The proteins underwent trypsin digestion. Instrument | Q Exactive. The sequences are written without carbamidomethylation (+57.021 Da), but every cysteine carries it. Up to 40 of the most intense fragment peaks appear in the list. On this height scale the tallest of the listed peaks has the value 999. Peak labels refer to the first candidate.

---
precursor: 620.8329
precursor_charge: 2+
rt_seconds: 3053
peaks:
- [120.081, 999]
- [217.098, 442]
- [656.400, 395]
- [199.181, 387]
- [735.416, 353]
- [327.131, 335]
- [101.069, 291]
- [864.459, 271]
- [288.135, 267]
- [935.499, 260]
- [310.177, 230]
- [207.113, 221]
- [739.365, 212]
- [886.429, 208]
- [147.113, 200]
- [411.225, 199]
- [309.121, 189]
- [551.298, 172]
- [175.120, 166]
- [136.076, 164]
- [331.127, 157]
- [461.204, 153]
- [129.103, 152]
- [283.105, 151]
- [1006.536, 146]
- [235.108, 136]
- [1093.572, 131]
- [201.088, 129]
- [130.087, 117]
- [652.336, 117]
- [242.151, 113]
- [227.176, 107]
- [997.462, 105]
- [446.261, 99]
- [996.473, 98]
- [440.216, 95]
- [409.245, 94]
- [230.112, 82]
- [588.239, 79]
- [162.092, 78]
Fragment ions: imm. F 120.081, a2 199.181, y2 310.177, y7 739.365, y8 886.429, y1 147.113, imm. Y 136.076, internal SGAD 331.127, y1-H2O 129.103, y1-NH3 130.087, y6 652.336, b2 227.176, y9-NH3 997.462, y9-H2O 996.473, y3 409.245
Proposed sequence: ILQFSGADVYK
Confidence in the match: 99%
Mods: none | Molecular formula: C58H89N13O17 | Theoretical neutral mass: 1239.6499 Da | Precursor neutral mass: 1239.651 Da | Order taken from the database: G6-D8
Probable co-eluting peptide: FSAAEIAFTQR, 2+, precursor 620.82. Ions: y1 175.120, b2 235.108, y4 551.298, y6 735.416, y7 864.459, y8 935.499, y9 1006.536, y10 1093.572